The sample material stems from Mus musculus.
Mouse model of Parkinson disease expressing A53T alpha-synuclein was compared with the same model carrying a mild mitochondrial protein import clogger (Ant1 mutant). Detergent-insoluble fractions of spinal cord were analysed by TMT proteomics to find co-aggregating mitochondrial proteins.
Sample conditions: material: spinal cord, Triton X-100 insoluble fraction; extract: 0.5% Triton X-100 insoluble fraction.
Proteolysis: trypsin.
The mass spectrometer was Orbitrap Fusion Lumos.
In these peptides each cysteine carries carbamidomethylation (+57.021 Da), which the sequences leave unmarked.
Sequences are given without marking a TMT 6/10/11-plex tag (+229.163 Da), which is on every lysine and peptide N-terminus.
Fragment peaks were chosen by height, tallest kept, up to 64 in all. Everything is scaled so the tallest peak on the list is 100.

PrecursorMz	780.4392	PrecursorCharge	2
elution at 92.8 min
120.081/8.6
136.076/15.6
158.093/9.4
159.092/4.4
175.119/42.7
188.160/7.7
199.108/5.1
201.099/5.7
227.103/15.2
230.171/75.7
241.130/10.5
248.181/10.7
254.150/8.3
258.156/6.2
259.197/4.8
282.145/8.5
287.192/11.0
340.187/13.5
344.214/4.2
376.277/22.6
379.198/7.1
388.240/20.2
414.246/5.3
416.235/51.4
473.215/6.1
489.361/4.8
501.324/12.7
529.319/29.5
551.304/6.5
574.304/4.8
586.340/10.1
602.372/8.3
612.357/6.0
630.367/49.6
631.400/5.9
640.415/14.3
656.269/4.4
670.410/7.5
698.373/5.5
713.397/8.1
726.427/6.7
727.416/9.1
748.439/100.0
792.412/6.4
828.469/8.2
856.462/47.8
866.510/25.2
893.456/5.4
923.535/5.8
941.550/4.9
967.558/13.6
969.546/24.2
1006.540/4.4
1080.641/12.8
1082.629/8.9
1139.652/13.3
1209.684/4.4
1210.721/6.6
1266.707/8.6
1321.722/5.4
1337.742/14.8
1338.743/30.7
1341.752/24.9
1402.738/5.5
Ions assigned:
| m/z | ion |
|---|---|
| 175.119 | y1 +R |
| 287.192 | b1 +G |
| 416.235 | b2 +E |
| 529.319 | b3 +I |
| 630.367 | b4 +T |
| 727.416 | b5 +P |
| 856.462 | b6 +E |
| 969.546 | b7 +L |
| 1082.629 | b8 +L |
| 1139.652 | b9 +G |
| 158.093 | y1-NH3 |
| 258.156 | y2-CH4SO |
| 414.246 | y4-CH4SO |
| 574.304 | y5-NH3 |
| 640.415 | y6-CH4SO |
| 866.510 | y8-CH4SO |
| 967.558 | y9-CH4SO |
| 1080.641 | y10-CH4SO |
| 1209.684 | y11-CH4SO |
| 612.357 | b4-H2O |
| 259.197 | a1 |
| 388.240 | a2 |
| 501.324 | a3 |
| 602.372 | a4 |
| 828.469 | a6 |
| 941.550 | a7 |
| 748.439 | precursor-CH4SO²⁺ |
| 340.187 | internal-PEL |
| 230.171 | whole tag |
First choice: GEITPELLGVM[Oxidation]R (99%)
Chemical formula: C65[13C]4H119N16[15N]O21S; Calculated monoisotopic mass: 1558.8592 Da; Backbone bonds with an ion: 10 of 11; Source protein: Guanine nucleotide-binding protein G(z) subunit alpha (Gnaz, O70443); Position in protein: 118-129; Organism: Mus musculus; Observed mass: 1558.864 Da